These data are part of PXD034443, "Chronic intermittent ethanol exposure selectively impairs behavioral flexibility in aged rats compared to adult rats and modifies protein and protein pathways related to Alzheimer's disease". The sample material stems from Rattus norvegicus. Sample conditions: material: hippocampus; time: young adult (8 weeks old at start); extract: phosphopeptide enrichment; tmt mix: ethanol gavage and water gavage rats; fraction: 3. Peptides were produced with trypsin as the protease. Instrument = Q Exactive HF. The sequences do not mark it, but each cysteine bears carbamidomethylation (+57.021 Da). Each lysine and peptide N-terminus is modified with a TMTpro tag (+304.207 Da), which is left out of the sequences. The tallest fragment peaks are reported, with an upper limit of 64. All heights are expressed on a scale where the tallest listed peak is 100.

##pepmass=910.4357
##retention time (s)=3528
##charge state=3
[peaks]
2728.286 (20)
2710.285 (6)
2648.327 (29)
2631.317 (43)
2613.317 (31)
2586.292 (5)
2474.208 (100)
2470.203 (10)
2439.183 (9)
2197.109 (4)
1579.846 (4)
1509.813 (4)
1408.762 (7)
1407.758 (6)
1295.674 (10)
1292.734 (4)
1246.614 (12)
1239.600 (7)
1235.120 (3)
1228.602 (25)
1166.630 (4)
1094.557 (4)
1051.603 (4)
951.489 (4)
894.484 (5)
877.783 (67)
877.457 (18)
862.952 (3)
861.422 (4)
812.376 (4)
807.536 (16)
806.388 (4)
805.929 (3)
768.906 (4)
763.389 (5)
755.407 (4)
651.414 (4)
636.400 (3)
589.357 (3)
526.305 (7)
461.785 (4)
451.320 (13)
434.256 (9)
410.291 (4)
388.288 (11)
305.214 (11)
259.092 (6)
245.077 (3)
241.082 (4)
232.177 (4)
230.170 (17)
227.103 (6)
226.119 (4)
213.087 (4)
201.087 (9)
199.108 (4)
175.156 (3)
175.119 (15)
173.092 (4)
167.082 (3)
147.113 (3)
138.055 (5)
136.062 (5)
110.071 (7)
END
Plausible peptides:
#1 ESSES[Phospho]TNTTIEDEDTKVR | 0.35
#2 ESS[Phospho]ESTNTTIEDEDTKVR | 0.30
#3 ES[Phospho]SESTNTTIEDEDTKVR | 0.25
#4 ESSEST[Phospho]NTTIEDEDTKVR | 0.05
Neutral mass: 2728.285 Da
Identified fragments under the best match:
y(1) 175.119
y(4) 807.536
y(5)^2 461.785
y(6) 1051.603
y(6)^2 526.305
y(7) 1166.630
y(8) 1295.674
y(9) 1408.762
y(10) 1509.813
y(10)^2 755.407
y(11)^2 805.929
y(12)^2 862.952
b(1) 434.256
b(5)-H3PO4 806.388
precursor-H3PO4^3 877.783
tag ion 305.214